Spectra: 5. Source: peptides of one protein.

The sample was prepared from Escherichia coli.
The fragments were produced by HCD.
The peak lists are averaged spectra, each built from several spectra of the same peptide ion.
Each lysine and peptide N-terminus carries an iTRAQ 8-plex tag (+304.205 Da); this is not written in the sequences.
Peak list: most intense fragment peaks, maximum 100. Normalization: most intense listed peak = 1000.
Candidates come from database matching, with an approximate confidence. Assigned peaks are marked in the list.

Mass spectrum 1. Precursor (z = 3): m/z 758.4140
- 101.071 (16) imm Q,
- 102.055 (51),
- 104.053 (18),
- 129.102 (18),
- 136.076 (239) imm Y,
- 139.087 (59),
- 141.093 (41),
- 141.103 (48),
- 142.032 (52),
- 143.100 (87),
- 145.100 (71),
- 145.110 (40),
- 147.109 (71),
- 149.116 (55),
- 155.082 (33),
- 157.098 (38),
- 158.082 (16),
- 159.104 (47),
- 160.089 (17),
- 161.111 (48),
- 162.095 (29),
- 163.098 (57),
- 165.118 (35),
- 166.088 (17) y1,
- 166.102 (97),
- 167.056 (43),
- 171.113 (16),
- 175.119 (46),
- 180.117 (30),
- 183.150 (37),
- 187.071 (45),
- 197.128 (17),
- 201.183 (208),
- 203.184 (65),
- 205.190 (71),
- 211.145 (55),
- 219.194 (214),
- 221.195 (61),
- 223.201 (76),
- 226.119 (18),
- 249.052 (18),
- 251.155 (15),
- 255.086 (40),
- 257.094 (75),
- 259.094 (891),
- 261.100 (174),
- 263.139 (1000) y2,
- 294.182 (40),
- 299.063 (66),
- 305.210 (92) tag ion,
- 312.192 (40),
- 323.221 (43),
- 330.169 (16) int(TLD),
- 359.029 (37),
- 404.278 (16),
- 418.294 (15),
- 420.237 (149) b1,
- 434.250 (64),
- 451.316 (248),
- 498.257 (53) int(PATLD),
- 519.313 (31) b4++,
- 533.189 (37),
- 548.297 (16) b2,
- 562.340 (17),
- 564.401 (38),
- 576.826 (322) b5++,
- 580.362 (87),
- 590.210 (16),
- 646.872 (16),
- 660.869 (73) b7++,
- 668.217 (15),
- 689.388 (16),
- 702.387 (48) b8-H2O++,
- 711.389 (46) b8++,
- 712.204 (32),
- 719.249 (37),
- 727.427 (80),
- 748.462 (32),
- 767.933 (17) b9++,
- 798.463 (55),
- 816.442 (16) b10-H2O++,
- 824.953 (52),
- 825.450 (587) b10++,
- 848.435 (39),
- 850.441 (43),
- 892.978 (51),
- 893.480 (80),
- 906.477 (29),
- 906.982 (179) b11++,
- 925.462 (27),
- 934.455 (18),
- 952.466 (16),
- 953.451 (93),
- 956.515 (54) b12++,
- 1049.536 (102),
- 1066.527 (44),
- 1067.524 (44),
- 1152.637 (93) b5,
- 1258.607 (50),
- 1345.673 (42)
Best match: DQGKDPATLDYVVPF - 0.99

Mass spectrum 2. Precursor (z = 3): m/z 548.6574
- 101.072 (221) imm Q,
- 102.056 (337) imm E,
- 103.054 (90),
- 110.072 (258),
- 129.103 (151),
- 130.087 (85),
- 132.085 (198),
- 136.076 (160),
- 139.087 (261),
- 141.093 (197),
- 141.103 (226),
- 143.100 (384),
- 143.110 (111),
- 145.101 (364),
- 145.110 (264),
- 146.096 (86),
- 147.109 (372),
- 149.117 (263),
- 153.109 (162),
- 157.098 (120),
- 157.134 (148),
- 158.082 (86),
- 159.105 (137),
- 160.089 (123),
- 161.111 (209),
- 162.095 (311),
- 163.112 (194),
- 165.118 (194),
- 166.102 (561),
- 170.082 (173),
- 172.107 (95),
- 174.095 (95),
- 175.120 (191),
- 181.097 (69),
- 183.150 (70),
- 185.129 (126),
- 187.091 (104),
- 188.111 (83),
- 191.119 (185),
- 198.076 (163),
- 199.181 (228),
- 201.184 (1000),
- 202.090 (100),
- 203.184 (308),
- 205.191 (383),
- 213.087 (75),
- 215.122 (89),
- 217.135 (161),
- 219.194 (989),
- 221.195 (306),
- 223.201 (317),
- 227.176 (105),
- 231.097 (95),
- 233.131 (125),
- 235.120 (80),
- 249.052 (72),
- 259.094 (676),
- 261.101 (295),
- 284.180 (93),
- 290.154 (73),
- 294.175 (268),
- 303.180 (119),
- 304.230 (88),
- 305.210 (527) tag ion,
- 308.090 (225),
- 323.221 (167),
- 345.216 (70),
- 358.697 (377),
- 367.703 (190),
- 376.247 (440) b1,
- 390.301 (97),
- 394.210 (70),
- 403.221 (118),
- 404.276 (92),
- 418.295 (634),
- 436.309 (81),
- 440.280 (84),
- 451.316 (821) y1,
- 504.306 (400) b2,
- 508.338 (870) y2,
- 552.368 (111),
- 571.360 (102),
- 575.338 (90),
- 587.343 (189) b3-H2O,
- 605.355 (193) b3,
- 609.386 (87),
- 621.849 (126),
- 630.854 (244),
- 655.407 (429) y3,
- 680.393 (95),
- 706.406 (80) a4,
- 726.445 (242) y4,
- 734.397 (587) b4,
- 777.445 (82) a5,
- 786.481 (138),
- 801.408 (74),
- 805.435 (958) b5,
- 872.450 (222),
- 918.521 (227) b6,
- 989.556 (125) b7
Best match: AQTEALAFGK - 0.99

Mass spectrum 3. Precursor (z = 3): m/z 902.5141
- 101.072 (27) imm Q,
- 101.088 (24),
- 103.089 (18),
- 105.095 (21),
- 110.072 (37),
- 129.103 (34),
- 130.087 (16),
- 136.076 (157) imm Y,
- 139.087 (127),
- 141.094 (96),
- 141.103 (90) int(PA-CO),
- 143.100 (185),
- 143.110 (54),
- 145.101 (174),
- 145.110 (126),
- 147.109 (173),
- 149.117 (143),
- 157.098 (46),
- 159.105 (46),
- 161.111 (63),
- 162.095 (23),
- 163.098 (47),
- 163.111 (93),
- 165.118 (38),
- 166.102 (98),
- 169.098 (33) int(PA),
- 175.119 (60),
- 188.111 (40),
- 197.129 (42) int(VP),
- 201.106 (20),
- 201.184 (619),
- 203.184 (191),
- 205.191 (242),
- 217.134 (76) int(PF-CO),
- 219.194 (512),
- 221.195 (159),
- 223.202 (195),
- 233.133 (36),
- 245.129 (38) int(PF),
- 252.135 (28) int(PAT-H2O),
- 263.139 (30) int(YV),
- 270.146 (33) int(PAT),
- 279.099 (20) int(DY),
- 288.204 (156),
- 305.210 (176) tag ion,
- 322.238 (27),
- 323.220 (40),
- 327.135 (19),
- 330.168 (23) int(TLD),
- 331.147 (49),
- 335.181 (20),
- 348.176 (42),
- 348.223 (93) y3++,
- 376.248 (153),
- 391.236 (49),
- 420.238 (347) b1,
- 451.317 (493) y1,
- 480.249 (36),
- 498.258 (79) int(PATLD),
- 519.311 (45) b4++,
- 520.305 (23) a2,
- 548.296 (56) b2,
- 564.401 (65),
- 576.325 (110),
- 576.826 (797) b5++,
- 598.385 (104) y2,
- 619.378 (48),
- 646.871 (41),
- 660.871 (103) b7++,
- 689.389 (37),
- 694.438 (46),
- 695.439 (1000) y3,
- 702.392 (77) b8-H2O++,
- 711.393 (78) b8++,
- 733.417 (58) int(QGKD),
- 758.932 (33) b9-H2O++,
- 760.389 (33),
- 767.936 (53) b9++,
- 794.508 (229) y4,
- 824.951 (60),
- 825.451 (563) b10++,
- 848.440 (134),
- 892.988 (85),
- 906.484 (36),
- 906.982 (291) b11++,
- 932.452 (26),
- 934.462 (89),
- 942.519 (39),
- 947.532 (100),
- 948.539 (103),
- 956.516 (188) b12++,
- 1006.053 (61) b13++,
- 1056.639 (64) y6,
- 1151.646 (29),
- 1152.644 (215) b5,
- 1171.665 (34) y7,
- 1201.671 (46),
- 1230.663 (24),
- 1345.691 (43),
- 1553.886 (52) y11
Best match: DQGKDPATLDYVVPFK - 0.99

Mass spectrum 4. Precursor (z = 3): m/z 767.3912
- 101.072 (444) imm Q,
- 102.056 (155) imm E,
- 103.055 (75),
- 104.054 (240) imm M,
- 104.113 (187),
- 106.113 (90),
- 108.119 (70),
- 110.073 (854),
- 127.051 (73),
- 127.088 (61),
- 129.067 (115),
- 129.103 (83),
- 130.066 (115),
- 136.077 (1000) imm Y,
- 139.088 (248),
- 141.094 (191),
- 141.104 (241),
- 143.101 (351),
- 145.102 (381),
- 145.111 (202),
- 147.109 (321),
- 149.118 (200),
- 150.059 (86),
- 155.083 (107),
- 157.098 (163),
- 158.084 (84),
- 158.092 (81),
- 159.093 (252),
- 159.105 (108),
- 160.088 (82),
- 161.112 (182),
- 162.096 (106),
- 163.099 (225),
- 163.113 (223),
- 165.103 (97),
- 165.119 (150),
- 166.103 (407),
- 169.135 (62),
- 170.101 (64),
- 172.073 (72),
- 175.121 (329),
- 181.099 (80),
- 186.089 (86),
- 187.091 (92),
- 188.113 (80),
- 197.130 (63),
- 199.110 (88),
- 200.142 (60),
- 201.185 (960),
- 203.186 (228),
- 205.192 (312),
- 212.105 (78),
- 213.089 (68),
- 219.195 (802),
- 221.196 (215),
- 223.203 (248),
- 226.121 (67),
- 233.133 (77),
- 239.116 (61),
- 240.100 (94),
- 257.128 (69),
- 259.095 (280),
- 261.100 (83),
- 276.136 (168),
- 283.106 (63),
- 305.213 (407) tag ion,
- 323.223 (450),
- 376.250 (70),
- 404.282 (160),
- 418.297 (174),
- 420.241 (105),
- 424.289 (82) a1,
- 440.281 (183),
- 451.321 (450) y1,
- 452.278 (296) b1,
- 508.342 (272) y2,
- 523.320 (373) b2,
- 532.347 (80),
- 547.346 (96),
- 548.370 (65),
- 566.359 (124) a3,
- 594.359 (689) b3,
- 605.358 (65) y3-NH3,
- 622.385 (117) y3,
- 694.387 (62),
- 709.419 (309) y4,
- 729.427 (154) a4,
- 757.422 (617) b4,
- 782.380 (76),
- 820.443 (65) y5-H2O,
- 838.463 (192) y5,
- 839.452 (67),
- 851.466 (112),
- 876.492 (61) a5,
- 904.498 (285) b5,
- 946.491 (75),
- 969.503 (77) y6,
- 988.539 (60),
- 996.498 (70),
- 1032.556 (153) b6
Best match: FAAYFQQGNMESNGK - 0.99

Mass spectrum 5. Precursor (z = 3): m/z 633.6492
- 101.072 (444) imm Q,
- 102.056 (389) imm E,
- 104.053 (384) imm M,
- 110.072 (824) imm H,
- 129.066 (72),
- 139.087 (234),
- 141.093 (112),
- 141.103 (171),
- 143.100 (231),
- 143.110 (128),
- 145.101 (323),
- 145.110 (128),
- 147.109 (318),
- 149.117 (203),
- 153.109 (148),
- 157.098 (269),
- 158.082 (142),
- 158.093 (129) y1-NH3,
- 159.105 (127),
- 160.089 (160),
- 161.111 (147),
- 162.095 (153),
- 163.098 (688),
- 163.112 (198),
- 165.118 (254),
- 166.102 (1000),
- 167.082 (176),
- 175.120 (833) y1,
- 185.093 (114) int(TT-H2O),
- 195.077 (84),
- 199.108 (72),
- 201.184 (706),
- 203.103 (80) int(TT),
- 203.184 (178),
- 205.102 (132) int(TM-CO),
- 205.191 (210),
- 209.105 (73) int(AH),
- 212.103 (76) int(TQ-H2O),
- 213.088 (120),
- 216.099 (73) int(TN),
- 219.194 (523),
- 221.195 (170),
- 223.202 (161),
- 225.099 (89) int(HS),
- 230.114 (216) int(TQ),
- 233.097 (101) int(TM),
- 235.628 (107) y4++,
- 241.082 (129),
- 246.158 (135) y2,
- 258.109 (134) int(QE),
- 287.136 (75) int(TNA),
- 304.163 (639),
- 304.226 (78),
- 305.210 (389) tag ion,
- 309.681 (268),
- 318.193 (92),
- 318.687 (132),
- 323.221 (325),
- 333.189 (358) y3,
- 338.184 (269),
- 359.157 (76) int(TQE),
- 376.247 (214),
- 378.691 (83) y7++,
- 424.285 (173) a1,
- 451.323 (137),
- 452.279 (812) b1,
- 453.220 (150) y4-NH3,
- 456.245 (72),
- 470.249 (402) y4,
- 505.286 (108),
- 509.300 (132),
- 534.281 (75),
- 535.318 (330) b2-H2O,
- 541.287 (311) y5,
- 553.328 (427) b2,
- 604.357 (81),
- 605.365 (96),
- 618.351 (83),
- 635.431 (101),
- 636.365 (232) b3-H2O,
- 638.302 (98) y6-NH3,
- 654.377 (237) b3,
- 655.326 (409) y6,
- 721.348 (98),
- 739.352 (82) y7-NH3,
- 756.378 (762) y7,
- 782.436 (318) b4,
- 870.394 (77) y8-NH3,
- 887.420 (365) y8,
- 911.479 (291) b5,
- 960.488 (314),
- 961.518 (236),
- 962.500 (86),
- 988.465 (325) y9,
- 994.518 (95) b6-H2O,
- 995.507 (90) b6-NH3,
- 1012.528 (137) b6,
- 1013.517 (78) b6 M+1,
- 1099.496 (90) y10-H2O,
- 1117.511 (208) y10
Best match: FTTQETMTNAHSAR - 0.99

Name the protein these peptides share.
Glucose-6-phosphate isomerase (pgi, P0A6T1).

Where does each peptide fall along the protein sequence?
FTTQETMTNAHSAR (210-223), FAAYFQQGNMESNGK (345-359), AQTEALAFGK (426-435), DQGKDPATLDYVVPF (446-460), DQGKDPATLDYVVPFK (446-461).

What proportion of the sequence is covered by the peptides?
They cover 10% of the protein, 55 of its 549 residues.